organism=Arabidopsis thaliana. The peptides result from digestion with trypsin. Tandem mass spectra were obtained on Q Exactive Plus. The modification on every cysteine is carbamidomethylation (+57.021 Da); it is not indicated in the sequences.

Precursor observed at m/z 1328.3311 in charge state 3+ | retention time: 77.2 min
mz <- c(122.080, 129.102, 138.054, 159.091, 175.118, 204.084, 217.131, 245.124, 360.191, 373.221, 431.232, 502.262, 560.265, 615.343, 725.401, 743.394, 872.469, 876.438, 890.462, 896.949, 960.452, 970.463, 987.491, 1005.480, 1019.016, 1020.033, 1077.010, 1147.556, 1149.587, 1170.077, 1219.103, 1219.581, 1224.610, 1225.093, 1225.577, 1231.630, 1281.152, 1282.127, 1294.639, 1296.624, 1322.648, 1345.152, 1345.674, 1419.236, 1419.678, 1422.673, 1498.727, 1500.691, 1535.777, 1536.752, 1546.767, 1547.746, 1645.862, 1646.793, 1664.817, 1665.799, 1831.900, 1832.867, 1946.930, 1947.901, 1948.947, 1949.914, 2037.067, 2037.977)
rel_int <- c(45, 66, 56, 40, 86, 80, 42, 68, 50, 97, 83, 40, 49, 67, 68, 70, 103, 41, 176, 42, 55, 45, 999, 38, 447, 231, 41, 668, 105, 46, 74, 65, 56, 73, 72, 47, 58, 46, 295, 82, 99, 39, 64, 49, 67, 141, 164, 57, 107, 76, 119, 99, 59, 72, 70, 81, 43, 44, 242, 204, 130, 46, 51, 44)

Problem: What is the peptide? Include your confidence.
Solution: RINNNIFDPFSLDVWDPFKELQFPSSSSSAIANAR, confident, 99%

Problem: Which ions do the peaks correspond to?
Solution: {"y1": 175.118, "y3": 360.191, "y4": 431.232, "y6": 615.343, "y9": 876.438, "y12": 1147.556, "y13": 1294.639, "y14": 1422.673, "y15": 1535.777, "y16": 1664.817, "y17++": 896.949, "y19": 2037.067, "y19++": 1019.016, "y22++": 1219.103, "y27++": 1498.727, "b6": 725.401, "b7": 872.469, "b8": 987.491, "b10": 1231.630, "b13": 1546.767, "b14": 1645.862, "b15": 1831.900, "b16": 1946.930, "b20++": 1224.610, "b21++": 1281.152, "b22++": 1345.152, "y16-H2O": 1646.793, "y28-NH3++": 1547.746, "b8-NH3": 970.463, "prec-NH3+++": 1322.648, "internal PFK": 373.221, "internal PFKE": 502.262, "internal PFSLD": 560.265, "imm. W": 159.091}

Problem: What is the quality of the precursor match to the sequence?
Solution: The m/z calculates to 1328.3289, so the error is +1.6 ppm.

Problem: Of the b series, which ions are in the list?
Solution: b6, b7, b8, b10, b13, b14, b15, b16, b20, b21 and b22.

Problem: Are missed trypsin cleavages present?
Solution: Missed cleavages: 2; C-terminal to R1 and K19.

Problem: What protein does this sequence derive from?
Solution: 17.6 kDa class I heat shock protein 1 (HSP17.6A, Q9XIE3), residues 13 to 47.